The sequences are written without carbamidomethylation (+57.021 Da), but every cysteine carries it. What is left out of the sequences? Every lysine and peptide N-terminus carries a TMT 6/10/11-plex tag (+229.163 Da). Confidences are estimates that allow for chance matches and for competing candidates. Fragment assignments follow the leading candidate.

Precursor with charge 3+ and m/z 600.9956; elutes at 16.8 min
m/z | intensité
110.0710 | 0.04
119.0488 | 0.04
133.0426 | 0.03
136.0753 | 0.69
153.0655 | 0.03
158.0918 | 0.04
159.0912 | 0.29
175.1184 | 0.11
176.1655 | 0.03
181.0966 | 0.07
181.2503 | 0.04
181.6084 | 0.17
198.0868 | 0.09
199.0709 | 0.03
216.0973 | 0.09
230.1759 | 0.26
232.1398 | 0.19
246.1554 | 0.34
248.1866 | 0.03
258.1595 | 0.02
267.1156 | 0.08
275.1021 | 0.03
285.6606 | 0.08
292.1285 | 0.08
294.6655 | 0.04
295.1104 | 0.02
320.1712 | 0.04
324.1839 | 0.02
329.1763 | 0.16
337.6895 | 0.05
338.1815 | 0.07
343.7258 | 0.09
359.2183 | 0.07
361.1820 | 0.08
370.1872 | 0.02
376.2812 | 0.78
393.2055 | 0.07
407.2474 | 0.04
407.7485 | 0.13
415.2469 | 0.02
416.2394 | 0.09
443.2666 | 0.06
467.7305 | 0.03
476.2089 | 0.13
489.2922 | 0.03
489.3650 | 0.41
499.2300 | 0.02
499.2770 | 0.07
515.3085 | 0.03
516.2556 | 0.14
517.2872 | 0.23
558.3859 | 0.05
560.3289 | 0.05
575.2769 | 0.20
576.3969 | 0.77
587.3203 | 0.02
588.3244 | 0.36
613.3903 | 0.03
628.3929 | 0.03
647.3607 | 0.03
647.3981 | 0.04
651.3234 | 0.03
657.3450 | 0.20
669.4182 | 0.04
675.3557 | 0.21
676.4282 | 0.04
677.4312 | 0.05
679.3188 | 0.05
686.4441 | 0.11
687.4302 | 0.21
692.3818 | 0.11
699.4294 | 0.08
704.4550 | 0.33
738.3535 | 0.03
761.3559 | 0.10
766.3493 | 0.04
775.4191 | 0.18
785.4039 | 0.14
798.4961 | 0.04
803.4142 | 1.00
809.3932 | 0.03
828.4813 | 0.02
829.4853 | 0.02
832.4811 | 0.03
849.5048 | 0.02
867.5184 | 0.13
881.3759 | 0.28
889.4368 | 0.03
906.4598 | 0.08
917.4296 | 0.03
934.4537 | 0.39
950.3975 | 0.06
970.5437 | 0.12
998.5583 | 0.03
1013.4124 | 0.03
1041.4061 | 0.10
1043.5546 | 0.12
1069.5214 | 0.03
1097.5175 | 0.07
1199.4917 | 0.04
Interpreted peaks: y1 +K = 376.28, y2 +L = 489.37, y3 +S = 576.40, y4 +Q = 704.46, y5 +Y = 867.52, y6 +M = 998.56, b1 +E = 359.22, b2 +G = 416.24, b3 +T = 517.29, b4 +A = 588.32, b5 +S = 675.36, b6 +Q = 803.41, b7 +M = 934.45, b8 +Y = 1097.52, y3-H2O = 558.39, y4-H2O = 686.44, y4-NH3 = 687.43, y4-H2O++ = 343.73, y5-H2O = 849.50, b3-H2O = 499.28, b5-H2O = 657.35, b6-H2O = 785.40, b7-NH3 = 917.43, a3 = 489.29, a4 = 560.33, a5 = 647.36, a6 = 775.42, a7 = 906.46, a8 = 1069.52, int SQ-H2O = 198.09, int SQ = 216.10, imm Y = 136.08
Leading candidate: EGTASQMYQSLK (0.99)
Calculated monoisotopic mass: 1799.9493 Da; Error: +8.7 ppm; Explained intensity: 59%; Bond coverage: 11 of 11; From protein: Hydroxyacylglutathione hydrolase (gloB, P0AC85); Location: 139-150; Organism: Escherichia coli; Measured neutral mass: 1799.965 Da; Order taken from the database: none

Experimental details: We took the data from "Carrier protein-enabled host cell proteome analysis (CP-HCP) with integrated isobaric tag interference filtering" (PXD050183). The sample derives from Escherichia coli. Conditions of this sample: strain: DH5-alpha; material: cell lysate digest; medium: LB broth. Proteolysis: trypsin. The peptide ions were fragmented by HCD; the mass spectrometer was Orbitrap Fusion.